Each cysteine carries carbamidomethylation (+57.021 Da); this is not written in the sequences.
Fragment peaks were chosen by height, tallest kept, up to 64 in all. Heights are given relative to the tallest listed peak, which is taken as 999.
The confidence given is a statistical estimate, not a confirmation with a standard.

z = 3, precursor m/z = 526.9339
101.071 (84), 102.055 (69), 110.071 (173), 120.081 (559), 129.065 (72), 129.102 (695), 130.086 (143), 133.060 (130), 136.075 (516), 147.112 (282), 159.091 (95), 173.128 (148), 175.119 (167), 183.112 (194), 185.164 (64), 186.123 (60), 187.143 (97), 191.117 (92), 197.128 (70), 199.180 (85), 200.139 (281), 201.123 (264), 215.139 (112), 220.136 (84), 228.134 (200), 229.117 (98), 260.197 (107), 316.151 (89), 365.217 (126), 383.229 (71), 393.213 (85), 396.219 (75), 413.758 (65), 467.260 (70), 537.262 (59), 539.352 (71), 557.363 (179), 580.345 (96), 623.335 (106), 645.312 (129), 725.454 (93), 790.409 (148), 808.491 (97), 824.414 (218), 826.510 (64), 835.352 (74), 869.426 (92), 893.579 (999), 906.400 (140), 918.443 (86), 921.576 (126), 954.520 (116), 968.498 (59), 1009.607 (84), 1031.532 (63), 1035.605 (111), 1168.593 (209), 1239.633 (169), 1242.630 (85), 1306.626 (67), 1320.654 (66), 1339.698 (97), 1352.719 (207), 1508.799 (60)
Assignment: SGKPPINDM[+15.9949]FTDLK, fairly confident
PTMs: oxidation on M9
Elemental formula: C69H111N17O23S
Monoisotopic mass: 1577.7759 Da
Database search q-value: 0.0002
Explained peaks:
101.071 84 unassigned
102.055 69 unassigned
110.071 173 unassigned
120.081 559 Imm-F
129.065 72 unassigned
129.102 695 y1-H2O+
130.086 143 y1-NH3+
133.060 130 unassigned
136.075 516 unassigned
147.112 282 y1+
159.091 95 unassigned
173.128 148 unassigned
175.119 167 unassigned
183.112 194 unassigned
185.164 64 unassigned
186.123 60 unassigned
187.143 97 unassigned
191.117 92 unassigned
197.128 70 unassigned
199.180 85 unassigned
200.139 281 unassigned
201.123 264 unassigned
215.139 112 unassigned
220.136 84 unassigned
228.134 200 unassigned
229.117 98 unassigned
260.197 107 y2+
316.151 89 unassigned
365.217 126 unassigned
383.229 71 unassigned
393.213 85 unassigned
396.219 75 unassigned
413.758 65 unassigned
467.260 70 b5+
537.262 59 unassigned
539.352 71 unassigned
557.363 179 unassigned
580.345 96 b6+
623.335 106 y5+
645.312 129 y11-NH3++
725.454 93 unassigned
790.409 148 unassigned
808.491 97 unassigned
824.414 218 unassigned
826.510 64 unassigned
835.352 74 unassigned
869.426 92 unassigned
893.579 999 unassigned
906.400 140 unassigned
918.443 86 unassigned
921.576 126 unassigned
954.520 116 unassigned
968.498 59 unassigned
1009.607 84 unassigned
1031.532 63 unassigned
1035.605 111 unassigned
1168.593 209 unassigned
1239.633 169 unassigned
1242.630 85 y11-CH4SO+
1306.626 67 y11+
1320.654 66 unassigned
1339.698 97 unassigned
1352.719 207 unassigned
1508.799 60 unassigned

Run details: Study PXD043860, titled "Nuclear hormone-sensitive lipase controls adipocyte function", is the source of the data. The sample comes from Homo sapiens. Proteins were proteolysed with trypsin. MS instrument: Q Exactive. These are deconvoluted peaks, so an ion of higher charge, the precursor included, can appear at its 1+ m/z.